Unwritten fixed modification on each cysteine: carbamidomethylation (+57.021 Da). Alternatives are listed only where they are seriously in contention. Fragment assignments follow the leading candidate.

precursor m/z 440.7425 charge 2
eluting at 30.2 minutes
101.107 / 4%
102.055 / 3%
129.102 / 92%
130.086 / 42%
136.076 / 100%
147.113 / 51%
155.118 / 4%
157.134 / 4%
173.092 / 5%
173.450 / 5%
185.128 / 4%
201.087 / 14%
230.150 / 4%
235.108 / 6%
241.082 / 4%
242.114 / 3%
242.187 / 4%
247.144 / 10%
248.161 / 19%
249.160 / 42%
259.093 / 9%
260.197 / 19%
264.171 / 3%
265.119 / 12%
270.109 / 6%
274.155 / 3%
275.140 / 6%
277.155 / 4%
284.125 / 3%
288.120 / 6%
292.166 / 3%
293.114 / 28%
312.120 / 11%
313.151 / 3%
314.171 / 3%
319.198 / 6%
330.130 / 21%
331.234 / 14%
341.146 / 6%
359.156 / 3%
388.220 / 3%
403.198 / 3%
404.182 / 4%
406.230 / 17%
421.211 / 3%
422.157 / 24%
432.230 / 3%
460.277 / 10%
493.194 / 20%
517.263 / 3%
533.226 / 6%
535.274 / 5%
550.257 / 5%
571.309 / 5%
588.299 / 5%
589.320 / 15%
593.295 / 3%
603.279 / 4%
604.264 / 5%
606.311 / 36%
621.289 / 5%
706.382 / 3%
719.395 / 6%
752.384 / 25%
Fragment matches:
147.113 → y1 +K
260.197 → y2 +L
331.234 → y3 +A
460.277 → y4 +E
589.320 → y5 +E
752.384 → y6 +Y
292.166 → b2 +KY
421.211 → b3 +E
550.257 → b4 +E
621.289 → b5 +A
129.102 → y1-H2O
130.086 → y1-NH3
242.187 → y2-H2O
571.309 → y5-H2O
274.155 → b2-H2O
275.140 → b2-NH3
403.198 → b3-H2O
404.182 → b3-NH3
533.226 → b4-NH3
603.279 → b5-H2O
604.264 → b5-NH3
101.107 → a1
264.171 → a2
593.295 → a5
432.230 → parent-NH3++
157.134 → internal-AL-CO
173.092 → internal-EA-CO
185.128 → internal-AL
201.087 → internal-EA
241.082 → internal-EE-H2O
259.093 → internal-EE
265.119 → internal-YE-CO
293.114 → internal-YE
312.120 → internal-EEA-H2O
314.171 → internal-EAL
330.130 → internal-EEA
422.157 → internal-YEE
493.194 → internal-YEEA
102.055 → imm E
136.076 → imm Y
Top candidate: KYEEALK
Posterior probability: 50%
Other contenders: KYEEAIK (50%)
I/L variants: identical fragment masses.

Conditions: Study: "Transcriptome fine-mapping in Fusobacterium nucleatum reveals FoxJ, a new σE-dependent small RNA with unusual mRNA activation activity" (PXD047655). Sampled organism(s): Fusobacterium nucleatum subsp. nucleatum ATCC 23726. Experimental condition: strain: ATCC 23726; material: cells; genome: NZ_CP028109.1. The sample was digested using trypsin. Spectra from Orbitrap Fusion, fragmentation method HCD.